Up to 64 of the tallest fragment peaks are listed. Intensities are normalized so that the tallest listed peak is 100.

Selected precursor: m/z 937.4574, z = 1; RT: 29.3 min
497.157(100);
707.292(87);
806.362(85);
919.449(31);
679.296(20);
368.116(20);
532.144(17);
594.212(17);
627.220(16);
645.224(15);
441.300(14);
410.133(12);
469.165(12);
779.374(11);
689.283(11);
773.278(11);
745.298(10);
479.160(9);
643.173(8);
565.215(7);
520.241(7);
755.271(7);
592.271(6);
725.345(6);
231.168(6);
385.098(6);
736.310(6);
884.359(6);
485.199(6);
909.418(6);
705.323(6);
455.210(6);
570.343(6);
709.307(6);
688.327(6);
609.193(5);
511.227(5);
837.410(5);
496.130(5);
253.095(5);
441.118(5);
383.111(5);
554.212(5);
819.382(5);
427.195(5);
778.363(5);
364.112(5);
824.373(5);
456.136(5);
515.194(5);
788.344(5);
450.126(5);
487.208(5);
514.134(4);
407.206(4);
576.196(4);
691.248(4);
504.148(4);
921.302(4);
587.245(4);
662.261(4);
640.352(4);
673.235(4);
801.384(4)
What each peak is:
m/z 231.168: y2 +VL
m/z 441.300: y4 +PI
m/z 570.343: y5 +E
m/z 368.116: b3 +DHD
m/z 497.157: b4 +E
m/z 594.212: b5 +P
m/z 707.292: b6 +I
m/z 806.362: b7 +V
m/z 576.196: b5-H2O
m/z 689.283: b6-H2O
m/z 788.344: b7-H2O
m/z 469.165: a4
m/z 679.296: a6
m/z 778.363: a7
m/z 919.449: p-H2O
m/z 253.095: internal HD
m/z 455.210: internal DEPI
Best match: DHDEPIVL (confident)
Modified residues: none | Formula: C41H64N10O15 | Calculated mass: 936.4553 Da | Error: -5.5 ppm | Share of listed intensity explained: 59% | From protein: Cell migration-inducing and hyaluronan-binding protein (CEMIP, Q8WUJ3) | Observed mass: 936.450 Da | Order taken from the database: D1-D3

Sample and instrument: Source organism: Homo sapiens. Recorded for this sample: material: pleural effusion cells; clinical group: epithelioid malignant pleural mesothelioma; extract: HLA class I peptides (W6/32 immunoprecipitation). Digestion: none; peptides measured without protease treatment. Mass spectrometer: Bruker Daltonics timsTOF series.